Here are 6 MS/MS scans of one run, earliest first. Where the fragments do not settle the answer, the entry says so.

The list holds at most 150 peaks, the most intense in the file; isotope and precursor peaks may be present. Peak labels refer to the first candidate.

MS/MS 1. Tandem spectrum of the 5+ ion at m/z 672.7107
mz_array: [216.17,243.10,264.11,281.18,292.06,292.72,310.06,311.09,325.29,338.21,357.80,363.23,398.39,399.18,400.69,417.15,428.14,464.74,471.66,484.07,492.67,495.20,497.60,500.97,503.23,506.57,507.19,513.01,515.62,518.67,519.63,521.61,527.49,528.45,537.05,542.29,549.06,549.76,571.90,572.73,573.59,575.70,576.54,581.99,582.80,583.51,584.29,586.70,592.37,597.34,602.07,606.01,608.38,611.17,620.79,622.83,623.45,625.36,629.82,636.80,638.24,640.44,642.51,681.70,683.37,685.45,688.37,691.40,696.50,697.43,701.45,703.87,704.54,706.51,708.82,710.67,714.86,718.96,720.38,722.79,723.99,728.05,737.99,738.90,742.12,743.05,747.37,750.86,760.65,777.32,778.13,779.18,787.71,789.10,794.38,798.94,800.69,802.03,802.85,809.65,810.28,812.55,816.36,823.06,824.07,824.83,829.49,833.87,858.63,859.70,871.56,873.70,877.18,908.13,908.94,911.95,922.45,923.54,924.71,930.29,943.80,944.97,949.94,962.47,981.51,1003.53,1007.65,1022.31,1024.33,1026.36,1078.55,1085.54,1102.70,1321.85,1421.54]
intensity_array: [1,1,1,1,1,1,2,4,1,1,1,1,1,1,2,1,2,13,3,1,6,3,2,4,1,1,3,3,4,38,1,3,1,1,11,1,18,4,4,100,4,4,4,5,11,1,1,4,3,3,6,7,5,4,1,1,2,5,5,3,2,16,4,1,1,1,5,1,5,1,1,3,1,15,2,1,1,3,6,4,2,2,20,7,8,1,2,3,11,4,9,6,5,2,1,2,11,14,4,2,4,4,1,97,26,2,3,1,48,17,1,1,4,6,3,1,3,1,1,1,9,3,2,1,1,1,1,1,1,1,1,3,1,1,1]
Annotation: y8 2+ 464.74; y18 2+ 858.63; y18 3+ 572.73; b17 2+ 823.06
Assignment: DSPEPGAGLGIGDMAFEGDMGAAGGDGELGSPLRR (confidence 75%)

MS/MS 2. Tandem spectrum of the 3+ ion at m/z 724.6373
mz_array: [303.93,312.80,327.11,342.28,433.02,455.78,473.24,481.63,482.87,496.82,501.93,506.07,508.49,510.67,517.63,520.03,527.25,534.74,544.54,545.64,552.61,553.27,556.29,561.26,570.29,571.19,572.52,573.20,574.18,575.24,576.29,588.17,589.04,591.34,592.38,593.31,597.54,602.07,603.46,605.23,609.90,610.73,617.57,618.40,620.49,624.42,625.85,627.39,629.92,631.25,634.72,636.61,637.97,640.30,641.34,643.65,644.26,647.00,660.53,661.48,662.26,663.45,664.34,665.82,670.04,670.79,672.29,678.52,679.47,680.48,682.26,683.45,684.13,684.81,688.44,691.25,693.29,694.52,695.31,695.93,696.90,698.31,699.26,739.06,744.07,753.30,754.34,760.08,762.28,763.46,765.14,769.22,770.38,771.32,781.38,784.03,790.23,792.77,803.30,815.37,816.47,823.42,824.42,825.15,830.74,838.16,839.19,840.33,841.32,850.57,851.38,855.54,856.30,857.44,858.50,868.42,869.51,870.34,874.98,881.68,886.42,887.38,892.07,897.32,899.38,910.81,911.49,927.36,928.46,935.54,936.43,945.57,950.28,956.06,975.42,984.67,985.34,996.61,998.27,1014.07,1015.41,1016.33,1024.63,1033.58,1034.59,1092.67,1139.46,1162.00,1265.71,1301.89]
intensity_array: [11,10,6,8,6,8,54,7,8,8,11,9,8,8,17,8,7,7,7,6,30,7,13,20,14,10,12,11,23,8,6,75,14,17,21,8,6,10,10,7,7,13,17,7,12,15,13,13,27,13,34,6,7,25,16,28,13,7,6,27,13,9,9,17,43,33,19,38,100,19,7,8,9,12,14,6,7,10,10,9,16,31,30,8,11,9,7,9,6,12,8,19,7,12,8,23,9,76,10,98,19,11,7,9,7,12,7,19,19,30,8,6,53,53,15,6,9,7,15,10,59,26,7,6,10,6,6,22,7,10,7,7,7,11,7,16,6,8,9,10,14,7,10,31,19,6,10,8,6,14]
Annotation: y4 473.24; y5 588.17; y7 815.37; y8 886.42; y9 1033.58; y12 2+ 609.90; y16 2+ 803.30; y19 2+ 984.67; b6 695.31; b10 2+ 506.07; b11 2+ 534.74; b12 1139.46; b13 2+ 643.65; b14 2+ 679.47; b16 2+ 792.77; b17 2+ 850.57; b19 2+ 956.06; y6-H2O 698.31; y8-H2O 868.42; b13-H2O 2+ 634.72; b12 2+ or y5-H2O 570.29; y5 M+1 589.04; y7 M+1 816.47; y8 M+1 887.38; y9 M+1 1034.59
Assignment: GM(+15.99)DSC(+57.02)KGDSGGAFAVQDPNDK (confidence 99%)
Calculated mass: 2170.8895 Da | Share of listed intensity explained: 34% | Protein's organism: Homo sapiens | Residues the ladder does not order: G1-M2, D3-C5, G7-S9, V15-Q16, P18-N19, D20-K21

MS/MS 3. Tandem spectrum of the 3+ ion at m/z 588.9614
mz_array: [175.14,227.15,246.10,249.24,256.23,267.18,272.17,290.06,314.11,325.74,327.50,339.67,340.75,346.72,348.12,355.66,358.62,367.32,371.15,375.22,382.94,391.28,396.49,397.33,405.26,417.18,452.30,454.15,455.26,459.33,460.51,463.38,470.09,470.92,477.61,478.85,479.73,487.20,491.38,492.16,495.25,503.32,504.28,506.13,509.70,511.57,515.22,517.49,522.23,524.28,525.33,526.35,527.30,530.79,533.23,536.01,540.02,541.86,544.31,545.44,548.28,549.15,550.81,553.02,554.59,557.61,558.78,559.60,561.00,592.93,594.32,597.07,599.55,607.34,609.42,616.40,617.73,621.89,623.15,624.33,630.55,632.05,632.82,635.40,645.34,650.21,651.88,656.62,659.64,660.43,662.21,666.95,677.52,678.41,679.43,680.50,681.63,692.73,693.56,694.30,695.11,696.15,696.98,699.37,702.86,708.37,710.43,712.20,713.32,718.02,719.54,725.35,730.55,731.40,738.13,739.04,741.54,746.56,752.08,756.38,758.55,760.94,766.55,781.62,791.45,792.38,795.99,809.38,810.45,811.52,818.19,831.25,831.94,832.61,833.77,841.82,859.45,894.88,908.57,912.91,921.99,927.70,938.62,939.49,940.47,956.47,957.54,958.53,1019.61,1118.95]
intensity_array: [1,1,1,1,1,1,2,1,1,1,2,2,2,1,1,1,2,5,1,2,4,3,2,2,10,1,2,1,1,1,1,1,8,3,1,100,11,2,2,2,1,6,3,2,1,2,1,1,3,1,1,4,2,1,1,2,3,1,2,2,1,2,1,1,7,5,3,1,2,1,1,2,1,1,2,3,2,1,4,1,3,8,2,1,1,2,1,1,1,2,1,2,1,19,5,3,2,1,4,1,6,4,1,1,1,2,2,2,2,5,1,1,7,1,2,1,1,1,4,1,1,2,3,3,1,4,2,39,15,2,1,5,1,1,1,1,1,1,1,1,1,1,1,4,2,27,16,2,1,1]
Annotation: y10 2+ 616.40; y7 2+ or b6 2+ 405.26; y8 2+ or b7 2+ 478.85; y7 or b6 809.38; y8 or b7 956.47
Assignment: EFEKFKFAIVM(+15.99)M(+15.99)GR (confidence 30%)

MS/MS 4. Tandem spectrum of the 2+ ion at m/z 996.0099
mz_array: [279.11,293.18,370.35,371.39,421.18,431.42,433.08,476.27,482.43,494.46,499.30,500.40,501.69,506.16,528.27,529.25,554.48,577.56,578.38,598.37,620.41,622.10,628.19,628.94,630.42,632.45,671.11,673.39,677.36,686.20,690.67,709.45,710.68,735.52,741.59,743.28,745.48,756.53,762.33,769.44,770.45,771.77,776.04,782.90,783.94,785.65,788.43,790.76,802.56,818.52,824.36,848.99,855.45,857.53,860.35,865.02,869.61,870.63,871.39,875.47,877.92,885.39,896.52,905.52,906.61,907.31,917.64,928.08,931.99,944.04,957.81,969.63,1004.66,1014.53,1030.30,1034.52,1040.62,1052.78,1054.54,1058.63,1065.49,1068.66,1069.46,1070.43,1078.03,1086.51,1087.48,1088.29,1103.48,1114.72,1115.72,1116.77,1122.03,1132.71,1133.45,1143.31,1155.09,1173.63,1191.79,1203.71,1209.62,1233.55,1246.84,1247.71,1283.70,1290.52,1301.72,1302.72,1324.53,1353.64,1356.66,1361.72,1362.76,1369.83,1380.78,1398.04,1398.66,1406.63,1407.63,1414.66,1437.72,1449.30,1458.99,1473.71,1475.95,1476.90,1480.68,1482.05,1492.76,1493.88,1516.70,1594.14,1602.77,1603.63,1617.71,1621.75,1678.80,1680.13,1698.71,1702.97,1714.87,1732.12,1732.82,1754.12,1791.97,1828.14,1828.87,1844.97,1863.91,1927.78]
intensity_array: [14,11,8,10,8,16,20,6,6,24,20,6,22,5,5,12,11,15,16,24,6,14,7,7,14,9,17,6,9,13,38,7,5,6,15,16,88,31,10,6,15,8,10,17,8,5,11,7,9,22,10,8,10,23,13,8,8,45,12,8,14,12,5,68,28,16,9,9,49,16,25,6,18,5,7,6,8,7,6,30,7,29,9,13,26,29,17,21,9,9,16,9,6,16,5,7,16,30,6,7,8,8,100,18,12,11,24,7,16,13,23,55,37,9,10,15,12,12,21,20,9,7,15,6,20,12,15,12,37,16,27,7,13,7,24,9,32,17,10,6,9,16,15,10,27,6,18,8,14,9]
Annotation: y4 476.27; y6 690.67; y7 818.52; y8 905.52; y9 1004.66; y10 1132.71; y11 1246.84; y12 1361.72; y13 1492.76; y14 1621.75; y15 1678.80; y16 1791.97; y16 2+ 896.52; y17 2+ 931.99; b4 370.35; b5 499.30; b6 630.42; b7 745.48; b10 1086.51; b11 1173.63; b12 1301.72; b15 1602.77; b17 1844.97; y6-NH3 673.39; y10-H2O 1114.72; b5-NH3 482.43; b9-H2O 969.63; b10-H2O 1068.66; b12-H2O 1283.70; b16-NH3 1714.87; a10 1058.63; b5 M+1 500.40; y8 M+1 906.61; b10 M+1 1087.48; y11 M+1 1247.71; b12 M+1 1302.72; y12 M+1 1362.76; y13 M+1 1493.88; b15 M+1 1603.63
Assignment: KAIGEMDNQVSQLTSELK (confidence 99%)
Calculated mass: 1990.0041 Da | Share of listed intensity explained: 41% | Protein's organism: Homo sapiens | Residues the ladder does not order: L13-T14, E16-L17

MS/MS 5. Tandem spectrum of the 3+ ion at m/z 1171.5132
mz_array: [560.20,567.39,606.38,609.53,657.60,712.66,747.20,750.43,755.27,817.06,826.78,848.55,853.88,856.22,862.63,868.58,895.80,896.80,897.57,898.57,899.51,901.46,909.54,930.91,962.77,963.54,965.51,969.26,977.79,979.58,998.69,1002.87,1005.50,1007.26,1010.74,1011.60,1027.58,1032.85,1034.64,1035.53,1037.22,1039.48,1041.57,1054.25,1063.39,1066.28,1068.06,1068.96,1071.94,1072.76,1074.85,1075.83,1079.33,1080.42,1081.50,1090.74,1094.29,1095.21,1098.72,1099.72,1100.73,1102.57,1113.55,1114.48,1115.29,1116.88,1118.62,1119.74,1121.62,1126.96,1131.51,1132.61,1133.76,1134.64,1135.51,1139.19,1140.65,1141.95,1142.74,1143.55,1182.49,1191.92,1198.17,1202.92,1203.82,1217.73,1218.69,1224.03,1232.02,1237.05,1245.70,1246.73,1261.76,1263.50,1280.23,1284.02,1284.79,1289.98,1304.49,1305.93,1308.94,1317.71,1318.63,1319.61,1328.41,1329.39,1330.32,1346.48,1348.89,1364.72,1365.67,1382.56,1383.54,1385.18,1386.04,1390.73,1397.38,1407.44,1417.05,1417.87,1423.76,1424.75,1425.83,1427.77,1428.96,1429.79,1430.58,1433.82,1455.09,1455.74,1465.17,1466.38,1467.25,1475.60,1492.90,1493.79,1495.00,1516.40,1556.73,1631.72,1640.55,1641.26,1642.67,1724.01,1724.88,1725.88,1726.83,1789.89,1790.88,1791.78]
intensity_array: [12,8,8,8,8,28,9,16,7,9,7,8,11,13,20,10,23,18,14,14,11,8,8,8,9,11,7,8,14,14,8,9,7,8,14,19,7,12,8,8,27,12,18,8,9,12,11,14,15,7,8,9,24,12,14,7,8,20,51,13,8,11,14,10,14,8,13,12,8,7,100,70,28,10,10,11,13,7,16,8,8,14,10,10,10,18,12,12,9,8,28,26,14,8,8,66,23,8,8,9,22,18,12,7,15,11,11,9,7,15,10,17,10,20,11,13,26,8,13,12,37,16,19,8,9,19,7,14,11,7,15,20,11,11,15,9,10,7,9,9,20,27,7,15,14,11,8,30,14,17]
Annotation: y5 606.38; y7 750.43; y10 1131.51; y12 1317.71; y16 1789.89; y17 2+ 930.91; y19 2+ 1074.85; y21 2+ 1198.17; y25 2+ 1465.17; b10 1118.62; b11 2+ 609.53; b12 1364.72; b14 2+ 826.78; b15 2+ 862.63; b19 2+ 1098.72; b20 2+ 1141.95; b25 2+ 1425.83; y10 M+1 1132.61; y12 M+1 1318.63; b12 M+1 1365.67; y16 M+1 1790.88
Assignment: GNEALVHHMEVFQC(+57.02)APEMDSVPHFSGPC(+57.02)DSK (confidence 90%)
Calculated mass: 3511.5054 Da | Share of listed intensity explained: 21% | Protein's organism: Homo sapiens | Residues the ladder does not order: G1-V6, H7-E10, Q13-C14, P16-D19, P22-F24, P27-K31

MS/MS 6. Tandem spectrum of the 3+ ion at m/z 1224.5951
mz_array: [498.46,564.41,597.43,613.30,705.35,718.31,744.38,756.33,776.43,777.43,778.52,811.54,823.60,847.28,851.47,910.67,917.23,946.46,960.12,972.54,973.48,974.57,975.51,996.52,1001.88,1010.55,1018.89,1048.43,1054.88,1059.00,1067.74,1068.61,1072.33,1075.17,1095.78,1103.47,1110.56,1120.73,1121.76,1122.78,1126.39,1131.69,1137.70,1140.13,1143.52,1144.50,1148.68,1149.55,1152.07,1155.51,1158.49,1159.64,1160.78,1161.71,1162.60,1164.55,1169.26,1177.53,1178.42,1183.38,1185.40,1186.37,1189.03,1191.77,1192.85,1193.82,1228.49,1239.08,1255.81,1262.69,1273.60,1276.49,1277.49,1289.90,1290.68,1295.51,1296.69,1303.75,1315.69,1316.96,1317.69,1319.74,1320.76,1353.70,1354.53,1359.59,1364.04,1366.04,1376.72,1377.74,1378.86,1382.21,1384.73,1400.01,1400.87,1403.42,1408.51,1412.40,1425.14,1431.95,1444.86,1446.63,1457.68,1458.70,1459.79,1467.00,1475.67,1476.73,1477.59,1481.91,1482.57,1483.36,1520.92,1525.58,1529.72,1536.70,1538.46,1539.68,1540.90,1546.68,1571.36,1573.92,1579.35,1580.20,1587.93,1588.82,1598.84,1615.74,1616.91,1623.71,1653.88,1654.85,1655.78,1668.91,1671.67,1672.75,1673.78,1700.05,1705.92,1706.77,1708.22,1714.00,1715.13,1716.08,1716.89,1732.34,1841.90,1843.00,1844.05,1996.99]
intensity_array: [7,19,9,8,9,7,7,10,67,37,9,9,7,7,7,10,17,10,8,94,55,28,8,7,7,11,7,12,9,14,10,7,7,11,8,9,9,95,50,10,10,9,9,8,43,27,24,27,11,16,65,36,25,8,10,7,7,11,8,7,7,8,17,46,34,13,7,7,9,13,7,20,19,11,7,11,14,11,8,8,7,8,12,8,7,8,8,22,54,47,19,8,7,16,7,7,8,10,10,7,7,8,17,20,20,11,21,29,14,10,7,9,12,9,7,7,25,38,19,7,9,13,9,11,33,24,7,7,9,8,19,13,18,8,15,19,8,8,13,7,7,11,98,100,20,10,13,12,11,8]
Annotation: y5 597.43; y7 823.60; y8 910.67; y10 1120.73; y11 1191.77; y12 1319.74; y13 1376.72; y14 1539.68; y15 1653.88; y17 1841.90; y19 2+ 1067.74; y29 2+ 1715.13; y29 3+ 1143.52; b8 946.46; b18 2+ 1148.68; b21 2+ 1276.49; b24 2+ 1425.14; b25 2+ 1481.91; b27 2+ 1587.93; b6-NH3 744.38; y10 M+1 1121.76; y11 M+1 1192.85; y13 M+1 1377.74; y15 M+1 1654.85; y17 M+1 1843.00
Assignment: KDPKEYANQFMWEYSTNYGQAPLSLLVSYTK (confidence 99%)
Calculated mass: 3670.7654 Da | Share of listed intensity explained: 29% | Protein's organism: Homo sapiens | Residues the ladder does not order: K1-D2, P3-N8, Q9-W12, E13-Y14, S15-T16, P22-L23, S28-K31

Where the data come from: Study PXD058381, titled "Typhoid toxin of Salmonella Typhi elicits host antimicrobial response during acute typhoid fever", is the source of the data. Sample origin: Homo sapiens. Sample details: material: blood plasma, immunodepleted of 14 abundant proteins. Digestion protease: trypsin. Precursors were fragmented using CID; instrument: LTQ Orbitrap Elite. Expect fragment mass errors of up to 0.5 m/z.